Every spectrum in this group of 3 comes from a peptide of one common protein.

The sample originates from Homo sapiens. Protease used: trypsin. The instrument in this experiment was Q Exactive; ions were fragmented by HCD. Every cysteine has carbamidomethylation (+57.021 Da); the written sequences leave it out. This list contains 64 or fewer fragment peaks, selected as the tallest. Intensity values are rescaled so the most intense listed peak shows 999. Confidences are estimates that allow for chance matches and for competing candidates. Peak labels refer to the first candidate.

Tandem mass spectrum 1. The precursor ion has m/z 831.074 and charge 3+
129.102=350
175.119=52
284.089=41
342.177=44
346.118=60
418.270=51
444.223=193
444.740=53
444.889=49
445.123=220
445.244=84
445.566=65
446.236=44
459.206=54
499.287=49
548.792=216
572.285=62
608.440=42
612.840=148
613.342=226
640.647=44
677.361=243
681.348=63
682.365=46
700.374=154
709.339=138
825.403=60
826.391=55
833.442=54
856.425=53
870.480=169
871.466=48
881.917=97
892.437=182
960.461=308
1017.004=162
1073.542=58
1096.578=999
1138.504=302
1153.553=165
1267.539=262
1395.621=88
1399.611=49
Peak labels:
1096.578 → y10
960.461 → y17++
1138.504 → b10
1267.539 → b11
677.361 → y12++
613.342 → y5
548.792 → y10++
870.480 → y8
1153.553 → y20++
1017.004 → y18++
700.374 → y6
612.840 → y11++
709.339 → b6
1395.621 → b12
681.348 → a6
572.285 → b5
346.118 → b3
825.403 → prec-NH3+++
1073.542 → y19++
459.206 → b4
856.425 → y15++
175.119 → y1
682.365 → y6-H2O
342.177 → y6-NH3++
Shortlist:
1) GQCIIHAENDEKPEGLSPNLNR, 99%

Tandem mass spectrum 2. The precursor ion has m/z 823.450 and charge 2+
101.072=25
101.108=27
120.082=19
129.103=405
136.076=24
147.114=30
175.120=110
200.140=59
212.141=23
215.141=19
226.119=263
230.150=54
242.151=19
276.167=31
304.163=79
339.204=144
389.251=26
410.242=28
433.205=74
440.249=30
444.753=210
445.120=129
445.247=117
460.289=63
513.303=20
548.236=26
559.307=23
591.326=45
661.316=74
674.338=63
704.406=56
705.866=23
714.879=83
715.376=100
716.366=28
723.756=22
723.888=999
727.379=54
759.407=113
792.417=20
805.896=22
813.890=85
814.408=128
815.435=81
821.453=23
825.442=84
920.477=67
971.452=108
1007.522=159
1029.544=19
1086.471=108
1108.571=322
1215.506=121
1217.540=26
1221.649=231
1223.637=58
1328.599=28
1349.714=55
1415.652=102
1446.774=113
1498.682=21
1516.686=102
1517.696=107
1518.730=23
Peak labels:
723.888 → y13++
1108.571 → y10
226.119 → internal PQ
1221.649 → y11
1007.522 → y9
339.204 → internal PQL
759.407 → y14++
1446.774 → y13
175.120 → y1
715.376 → y13-NH3++
714.879 → y13-H2O++
460.289 → y4
200.140 → b2
1349.714 → y12
591.326 → y5
276.167 → y2
440.249 → internal PQLT
410.242 → internal APQL
101.108 → a1
389.251 → y3
101.072 → immonium Q
242.151 → internal QL
215.141 → internal LT
Shortlist:
1) KAPQLTSSELMAITR, 99%

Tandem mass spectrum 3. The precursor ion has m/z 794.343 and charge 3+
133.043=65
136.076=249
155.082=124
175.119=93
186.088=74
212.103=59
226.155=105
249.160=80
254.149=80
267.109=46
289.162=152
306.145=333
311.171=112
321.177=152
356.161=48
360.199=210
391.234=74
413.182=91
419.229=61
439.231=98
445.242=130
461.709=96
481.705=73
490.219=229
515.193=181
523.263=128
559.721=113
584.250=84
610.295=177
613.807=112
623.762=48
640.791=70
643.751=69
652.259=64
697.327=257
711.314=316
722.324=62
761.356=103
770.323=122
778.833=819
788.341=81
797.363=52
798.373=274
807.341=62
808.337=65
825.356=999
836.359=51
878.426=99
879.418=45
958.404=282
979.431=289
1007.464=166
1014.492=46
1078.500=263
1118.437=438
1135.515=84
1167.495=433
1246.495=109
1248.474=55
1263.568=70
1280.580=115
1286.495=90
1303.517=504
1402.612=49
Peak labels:
825.356 → b7
778.833 → y14++
1303.517 → y11
1118.437 → y9
711.314 → b6
979.431 → b9
958.404 → y8
798.373 → y7
1078.500 → b10
697.327 → y6
136.076 → immonium Y
490.219 → b9++
360.199 → y3
515.193 → b4
610.295 → y5
289.162 → y2
523.263 → y4
155.082 → internal PG
770.323 → y14-NH3++
559.721 → y9++
311.171 → internal PVN
1246.495 → y10
761.356 → b7-CH4SO
439.231 → internal PGVGQ
461.709 → b8++
175.119 → y1
413.182 → b7++
1286.495 → y11-NH3
1135.515 → b11
788.341 → prec-H2O+++
254.149 → internal PGV
186.088 → internal GQ
481.705 → b9-NH3++
1263.568 → b12
643.751 → y11-NH3++
808.337 → b7-NH3
133.043 → immonium C(cam)
652.259 → y11++
807.341 → b7-H2O
212.103 → internal NP
797.363 → a7
356.161 → b6++
267.109 → b2
Shortlist:
1) HEM[+15.9949]TPVNPGVGQCCTSSYANR, 99%

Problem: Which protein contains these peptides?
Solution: Alpha-fetoprotein (AFP, P02771).

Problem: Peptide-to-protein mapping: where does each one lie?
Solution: GQCIIHAENDEKPEGLSPNLNR (311-332), KAPQLTSSELMAITR (438-452), HEMTPVNPGVGQCCTSSYANR (488-508).

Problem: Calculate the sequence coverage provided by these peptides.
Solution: A total of 58 of 609 residues (10%).